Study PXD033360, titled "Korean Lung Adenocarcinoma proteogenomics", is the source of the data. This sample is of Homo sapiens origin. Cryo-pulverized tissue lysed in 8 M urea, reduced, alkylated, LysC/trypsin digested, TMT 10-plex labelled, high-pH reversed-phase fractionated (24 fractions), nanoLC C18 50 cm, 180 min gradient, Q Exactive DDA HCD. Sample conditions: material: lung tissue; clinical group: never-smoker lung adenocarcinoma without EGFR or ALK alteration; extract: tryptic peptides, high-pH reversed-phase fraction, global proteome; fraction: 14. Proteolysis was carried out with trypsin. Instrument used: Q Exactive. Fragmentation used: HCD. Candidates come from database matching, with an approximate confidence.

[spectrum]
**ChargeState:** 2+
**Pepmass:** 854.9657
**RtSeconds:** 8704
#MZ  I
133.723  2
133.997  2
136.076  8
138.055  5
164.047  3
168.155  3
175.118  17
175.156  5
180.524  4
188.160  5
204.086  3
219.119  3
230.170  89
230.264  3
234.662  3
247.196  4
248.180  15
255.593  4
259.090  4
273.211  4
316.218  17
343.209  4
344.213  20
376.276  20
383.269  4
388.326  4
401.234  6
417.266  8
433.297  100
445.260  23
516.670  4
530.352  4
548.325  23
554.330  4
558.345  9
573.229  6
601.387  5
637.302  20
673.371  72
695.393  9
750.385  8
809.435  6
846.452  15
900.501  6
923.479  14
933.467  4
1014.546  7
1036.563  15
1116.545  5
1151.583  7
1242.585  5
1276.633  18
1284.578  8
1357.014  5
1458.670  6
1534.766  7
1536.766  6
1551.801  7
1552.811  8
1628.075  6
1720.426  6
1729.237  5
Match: [+229.1629]-NTIDINNFDGK[+229.1629]
Probability: 99%
Competing matches: none
PTMs: a TMT 6/10/11-plex tag on the N-terminus and a TMT 6/10/11-plex tag on K11
Elemental formula: C69[13C]8H123N17[15N]2O24
Error: -1.7 ppm
Cleavages seen: 10 of 10
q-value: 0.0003
Source protein: TATA-binding protein-associated factor 172 (BTAF1, O14981)
Protein positions: 1059-1069
Protein's organism: Homo sapiens
Precursor neutral mass: 1707.917 Da
Annotation: intact tag at 230.170, a1 at 316.218, b1 at 344.213, y1 at 376.276, a2 at 417.266, y2 at 433.297, b2 at 445.260, a3 at 530.352, y3 at 548.325, b3 at 558.345, b4 at 673.371, y4 at 695.393, y5 at 809.435, p-NH3++ at 846.452, b6 at 900.501, y6 at 923.479, b7 at 1014.546, y7 at 1036.563, y8 at 1151.583, b9 at 1276.633